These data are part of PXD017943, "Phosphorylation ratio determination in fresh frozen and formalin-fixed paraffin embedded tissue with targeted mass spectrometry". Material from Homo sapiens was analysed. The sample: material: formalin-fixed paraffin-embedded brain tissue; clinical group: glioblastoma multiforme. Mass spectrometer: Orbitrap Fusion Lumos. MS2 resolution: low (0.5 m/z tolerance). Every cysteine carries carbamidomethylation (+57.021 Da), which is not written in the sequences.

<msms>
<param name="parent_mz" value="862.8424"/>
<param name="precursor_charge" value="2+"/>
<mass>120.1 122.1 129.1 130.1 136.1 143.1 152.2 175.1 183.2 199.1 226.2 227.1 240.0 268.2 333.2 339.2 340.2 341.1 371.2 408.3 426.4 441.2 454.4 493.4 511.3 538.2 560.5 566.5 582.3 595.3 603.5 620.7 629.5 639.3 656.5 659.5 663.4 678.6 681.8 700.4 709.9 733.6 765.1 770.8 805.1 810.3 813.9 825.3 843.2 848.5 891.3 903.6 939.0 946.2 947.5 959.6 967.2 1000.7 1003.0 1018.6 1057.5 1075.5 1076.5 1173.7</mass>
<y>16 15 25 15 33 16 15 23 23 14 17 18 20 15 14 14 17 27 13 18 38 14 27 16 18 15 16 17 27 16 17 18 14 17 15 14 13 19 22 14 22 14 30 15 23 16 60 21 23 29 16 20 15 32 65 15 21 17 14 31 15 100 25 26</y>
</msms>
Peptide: DGVS(ph)LGAVSST(ph)EEASR
How sure: 30%
Lower-ranked matches: DGVS(ph)LGAVS(ph)STEEASR, 30%; DGVS(ph)LGAVSS(ph)TEEASR, 25%; DGVS(ph)LGAVSSTEEAS(ph)R, 15%
The doubt is over which residue is modified.
Protein: Small integral membrane protein 1 (SMIM1, B2RUZ4); Position in protein: 19-34
Marked peaks (best match): 1075.5 = y11-H3PO4; 947.5 = y9-H3PO4; 813.9 = prec-H3PO4²⁺; 946.2 = y8; 1018.6 = y10-H3PO4; 848.5 = y8-H3PO4 or b9-H2O; 454.4 = b5-H3PO4; 582.3 = b7-H3PO4; 341.1 = b4-H3PO4; 1076.5 = y11-H3PO4+i; 175.1 = y1; 511.3 = b6-H3PO4; 333.2 = y3